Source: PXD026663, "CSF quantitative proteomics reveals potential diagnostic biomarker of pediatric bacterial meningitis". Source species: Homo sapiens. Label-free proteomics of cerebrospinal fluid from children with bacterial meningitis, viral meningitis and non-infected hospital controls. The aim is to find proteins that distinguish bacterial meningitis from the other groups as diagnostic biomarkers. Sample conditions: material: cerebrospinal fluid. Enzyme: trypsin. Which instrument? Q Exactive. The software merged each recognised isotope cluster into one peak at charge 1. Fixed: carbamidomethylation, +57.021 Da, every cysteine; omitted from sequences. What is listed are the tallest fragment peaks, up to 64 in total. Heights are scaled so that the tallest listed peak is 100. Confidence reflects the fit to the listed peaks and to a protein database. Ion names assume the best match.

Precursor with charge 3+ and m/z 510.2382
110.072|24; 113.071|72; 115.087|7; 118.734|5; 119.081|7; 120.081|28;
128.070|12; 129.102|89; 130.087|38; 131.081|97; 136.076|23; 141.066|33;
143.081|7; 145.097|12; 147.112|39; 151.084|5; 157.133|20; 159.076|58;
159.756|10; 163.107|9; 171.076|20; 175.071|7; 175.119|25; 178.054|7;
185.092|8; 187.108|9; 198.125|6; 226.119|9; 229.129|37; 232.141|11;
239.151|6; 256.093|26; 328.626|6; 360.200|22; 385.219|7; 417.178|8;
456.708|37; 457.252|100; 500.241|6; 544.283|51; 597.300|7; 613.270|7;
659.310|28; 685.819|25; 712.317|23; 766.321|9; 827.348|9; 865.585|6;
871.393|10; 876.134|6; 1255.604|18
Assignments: 457.252 y4 | 131.081 a2 | 159.076 b2 | 544.283 y5 | 229.129 y4++ | 141.066 b2-H2O | 659.310 y6 | 256.093 b3-H2O | 175.119 y1 | 685.819 y12++ | 360.200 y3 | 1255.604 y11 | 232.141 y2 | 871.393 y8 | 226.119 int. PQ | 185.092 int. SP | 385.219 int. VRE | 198.125 int. PQ-CO
Candidate peptides:
  GTDVREPDDSPQGR (99%)
Mods: none; Theoretical neutral mass: 1527.6914 Da; Precursor error: +0.9 ppm; Intensity explained: 50%; Backbone bonds with an ion: 9 of 13; Protein match: C-type mannose receptor 2 (MRC2, Q9UBG0); Position in protein: 813-826; Protein's organism: Homo sapiens; Neutral mass: 1527.693 Da; Residues the ladder does not order: G1-T2, V4-E6, P7-D8